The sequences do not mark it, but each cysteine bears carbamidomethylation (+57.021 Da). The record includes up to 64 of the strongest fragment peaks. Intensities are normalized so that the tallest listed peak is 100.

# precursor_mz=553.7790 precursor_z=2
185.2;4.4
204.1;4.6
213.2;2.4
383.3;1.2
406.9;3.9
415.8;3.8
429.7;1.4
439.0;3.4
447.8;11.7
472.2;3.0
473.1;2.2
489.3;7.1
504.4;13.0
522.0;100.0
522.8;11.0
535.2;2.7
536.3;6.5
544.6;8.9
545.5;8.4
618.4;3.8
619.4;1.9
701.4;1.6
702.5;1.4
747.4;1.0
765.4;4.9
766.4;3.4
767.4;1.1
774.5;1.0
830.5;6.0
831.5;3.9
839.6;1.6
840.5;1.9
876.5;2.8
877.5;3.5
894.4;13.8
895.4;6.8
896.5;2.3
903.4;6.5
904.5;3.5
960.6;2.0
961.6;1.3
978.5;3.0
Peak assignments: 204.1 = y(2)+ +GK; 765.4 = y(6)+; 894.4 = y(7)+ +E; 447.8 = y(7)++; 504.4 = y(8)++ +I; 213.2 = b(2)+ +VI; 774.5 = b(6)+; 903.4 = b(7)+ +E; 960.6 = b(8)+ +G; 747.4 = y(6)-H2O+; 876.5 = y(7)-H2O+; 877.5 = y(7)-NH3+; 185.2 = a(2)+; 544.6 = p-H2O++; 895.4 = y(7)+ isotope; 904.5 = b(7)+ isotope; 961.6 = b(8)+ isotope
Sequence: VIEM(+15.99)EREGK (confidence 0.99)
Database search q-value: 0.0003
Order taken from the database: M4-R6

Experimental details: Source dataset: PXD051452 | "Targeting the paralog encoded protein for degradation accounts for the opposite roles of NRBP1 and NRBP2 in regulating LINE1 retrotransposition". Sample origin: Homo sapiens. The digesting enzyme was trypsin. Fragment masses are of low resolution, good to about 0.5 m/z.